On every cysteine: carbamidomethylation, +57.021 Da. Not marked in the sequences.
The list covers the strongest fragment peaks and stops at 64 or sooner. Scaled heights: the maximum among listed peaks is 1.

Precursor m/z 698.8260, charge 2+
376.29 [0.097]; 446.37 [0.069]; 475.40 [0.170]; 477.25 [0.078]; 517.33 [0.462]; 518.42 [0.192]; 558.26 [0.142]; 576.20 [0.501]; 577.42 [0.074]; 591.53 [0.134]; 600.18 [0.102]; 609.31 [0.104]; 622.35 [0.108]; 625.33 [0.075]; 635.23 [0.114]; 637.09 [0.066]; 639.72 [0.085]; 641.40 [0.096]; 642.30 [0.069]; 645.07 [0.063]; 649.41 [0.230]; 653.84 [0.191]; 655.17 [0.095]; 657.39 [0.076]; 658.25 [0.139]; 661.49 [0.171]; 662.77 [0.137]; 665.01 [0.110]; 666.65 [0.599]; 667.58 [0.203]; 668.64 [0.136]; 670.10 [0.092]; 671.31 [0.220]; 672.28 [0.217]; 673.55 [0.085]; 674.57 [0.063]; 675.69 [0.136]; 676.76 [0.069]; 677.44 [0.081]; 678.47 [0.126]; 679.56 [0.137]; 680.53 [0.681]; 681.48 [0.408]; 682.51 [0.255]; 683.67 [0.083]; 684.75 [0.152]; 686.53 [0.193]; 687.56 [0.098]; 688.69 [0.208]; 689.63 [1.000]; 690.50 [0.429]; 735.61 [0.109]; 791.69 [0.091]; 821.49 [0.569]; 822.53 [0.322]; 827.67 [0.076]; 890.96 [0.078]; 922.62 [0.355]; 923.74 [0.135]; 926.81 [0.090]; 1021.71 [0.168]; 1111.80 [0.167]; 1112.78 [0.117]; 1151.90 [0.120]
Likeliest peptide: FVEVTPSM(ox)DEAR [0.99]
Mods: oxidation on M8
Calculated monoisotopic mass: 1395.6340 Da
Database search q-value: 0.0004
Measured neutral mass: 1395.637 Da
Residues whose order the peaks leave open: V2-E3, S7-R12
Ions assigned:
376.29 → b3
475.40 → b4
576.20 → y10^2 or b5
625.33 → y11^2
673.55 → b6
689.63 → precursor-18^2
821.49 → y7
822.53 → y7 M+1
922.62 → y8
923.74 → y8 M+1
1021.71 → y9

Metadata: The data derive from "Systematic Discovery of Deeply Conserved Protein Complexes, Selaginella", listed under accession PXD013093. organism=Selaginella moellendorffii. Experimental condition: run type: fraction series; material: green tissue; extract: native protein extract, size exclusion chromatography; fraction: SEC fraction 30. The proteins had been digested by trypsin. MS instrument: Orbitrap Fusion Lumos. Expect fragment mass errors of up to 0.5 m/z.